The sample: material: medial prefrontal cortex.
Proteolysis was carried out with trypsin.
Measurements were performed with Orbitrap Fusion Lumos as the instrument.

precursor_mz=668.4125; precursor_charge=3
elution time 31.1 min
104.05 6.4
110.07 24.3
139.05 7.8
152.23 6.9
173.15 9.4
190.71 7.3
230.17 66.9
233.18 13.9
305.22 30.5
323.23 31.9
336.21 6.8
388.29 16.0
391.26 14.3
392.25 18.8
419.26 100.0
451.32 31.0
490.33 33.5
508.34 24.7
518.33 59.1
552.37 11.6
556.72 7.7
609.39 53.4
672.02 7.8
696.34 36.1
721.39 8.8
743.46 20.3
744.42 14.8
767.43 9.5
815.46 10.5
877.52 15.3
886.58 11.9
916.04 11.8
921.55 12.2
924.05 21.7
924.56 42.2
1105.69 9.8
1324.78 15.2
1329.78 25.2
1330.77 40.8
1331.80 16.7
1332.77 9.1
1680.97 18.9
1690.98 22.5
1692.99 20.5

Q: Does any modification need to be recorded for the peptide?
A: Yes, specifically a TMTpro tag on the N-terminus, a TMTpro tag on K7 and a TMTpro tag on K10.

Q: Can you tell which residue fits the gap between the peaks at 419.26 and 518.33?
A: The gap amounts to 99.07; the matching residue is valine (V) at residue mass 99.07.

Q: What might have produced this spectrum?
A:
1) (tmtpro)-NVPEAFK(tmtpro)GTK(tmtpro), probability 99%

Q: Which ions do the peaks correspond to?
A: intact tag at 305.22; a1 at 391.26; b1 at 419.26; y1 at 451.32; a2 at 490.33; b2 at 518.33; y2 at 552.37; y3 at 609.39; y8^2+ at 743.46; b4 at 744.42; b5 at 815.46; internal PEAFK(tmtpro) at 877.52

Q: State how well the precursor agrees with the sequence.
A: The calculated m/z comes out at 668.4084, for an error of +6.2 ppm.